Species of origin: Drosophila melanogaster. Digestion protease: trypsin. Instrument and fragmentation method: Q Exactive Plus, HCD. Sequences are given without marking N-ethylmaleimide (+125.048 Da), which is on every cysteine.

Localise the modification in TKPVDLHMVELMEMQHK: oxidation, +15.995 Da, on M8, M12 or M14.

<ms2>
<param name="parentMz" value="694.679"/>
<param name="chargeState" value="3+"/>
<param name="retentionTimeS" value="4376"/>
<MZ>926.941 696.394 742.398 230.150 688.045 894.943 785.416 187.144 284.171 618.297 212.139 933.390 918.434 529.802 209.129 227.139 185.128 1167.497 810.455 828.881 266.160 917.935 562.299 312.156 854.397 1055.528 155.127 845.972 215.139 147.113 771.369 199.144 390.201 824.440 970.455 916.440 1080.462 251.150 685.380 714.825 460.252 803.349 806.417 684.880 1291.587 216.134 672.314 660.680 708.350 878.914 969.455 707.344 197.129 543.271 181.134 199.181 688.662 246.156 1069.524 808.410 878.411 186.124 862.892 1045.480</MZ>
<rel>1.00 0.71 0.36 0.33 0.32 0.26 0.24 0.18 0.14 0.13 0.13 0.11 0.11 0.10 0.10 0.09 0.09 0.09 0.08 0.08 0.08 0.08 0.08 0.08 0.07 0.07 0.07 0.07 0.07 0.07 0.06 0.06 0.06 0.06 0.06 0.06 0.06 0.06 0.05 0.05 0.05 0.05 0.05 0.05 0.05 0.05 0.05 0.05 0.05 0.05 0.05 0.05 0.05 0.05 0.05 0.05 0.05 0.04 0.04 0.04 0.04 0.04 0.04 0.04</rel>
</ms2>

The signal assigned to y6 at 803.349, y7 at 916.440 and y8 at 1045.480 is compatible with M8 and not with M12. When tested against y5 at 672.314, y6 at 803.349 and y7 at 916.440, the placement at M8 holds and the placement at M14 does not. site: M8 | peptide: TKPVDLHM[Oxidation]VELMEMQHK.

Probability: 0.99
Identified fragments: 147.113 (y1); 284.171 (y2); 543.271 (y4); 672.314 (y5); 803.349 (y6); 916.440 (y7); 1045.480 (y8); 1291.587 (y10); 714.825 (y11^2+); 771.369 (y12^2+); 828.881 (y13^2+); 878.411 (y14^2+); 926.941 (y15^2+); 618.297 (y15^3+); 230.150 (b2); 266.160 (y2-18); 894.943 (y15-64^2+); 917.935 (y15-18^2+); 918.434 (y15-17^2+); 212.139 (b2-18); 312.156 (int PVD); 562.299 (int PVDLH); 878.914 (y14^2+ M+1)